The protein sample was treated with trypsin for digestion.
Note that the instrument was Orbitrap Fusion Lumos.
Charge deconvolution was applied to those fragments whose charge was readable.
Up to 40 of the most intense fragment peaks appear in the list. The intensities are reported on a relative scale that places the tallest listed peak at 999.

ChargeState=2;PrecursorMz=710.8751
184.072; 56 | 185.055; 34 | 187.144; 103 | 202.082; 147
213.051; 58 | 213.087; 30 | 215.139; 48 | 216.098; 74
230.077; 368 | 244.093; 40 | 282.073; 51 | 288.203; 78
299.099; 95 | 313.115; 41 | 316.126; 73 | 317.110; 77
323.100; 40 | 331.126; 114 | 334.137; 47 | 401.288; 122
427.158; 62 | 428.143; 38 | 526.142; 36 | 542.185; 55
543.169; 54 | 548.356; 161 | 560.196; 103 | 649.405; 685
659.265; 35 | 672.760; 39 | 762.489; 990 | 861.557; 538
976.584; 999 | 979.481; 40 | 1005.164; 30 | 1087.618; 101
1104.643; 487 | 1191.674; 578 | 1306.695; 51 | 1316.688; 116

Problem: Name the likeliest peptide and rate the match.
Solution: NDSQDVITFLLR
Confidence: 99%

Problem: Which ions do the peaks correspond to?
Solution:
* 288.20 = y2
* 401.29 = y3
* 548.36 = y4
* 649.41 = y5
* 762.49 = y6
* 861.56 = y7
* 976.58 = y8
* 1104.64 = y9
* 1191.67 = y10
* 1306.70 = y11
* 230.08 = b2
* 317.11 = b3
* 560.20 = b5
* 659.27 = b6
* 1087.62 = y9-NH3
* 213.05 = b2-NH3
* 299.10 = b3-H2O
* 427.16 = b4-H2O
* 428.14 = b4-NH3
* 542.19 = b5-H2O
* 543.17 = b5-NH3
* 202.08 = a2
* 187.14 = internal IT-CO
* 215.14 = internal IT
* 216.10 = internal SQ
* 244.09 = internal QD
* 313.12 = internal DSQ-H2O
* 331.13 = internal DSQ

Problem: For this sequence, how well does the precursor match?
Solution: Theory gives m/z 710.8752; the error is then -0.1 ppm.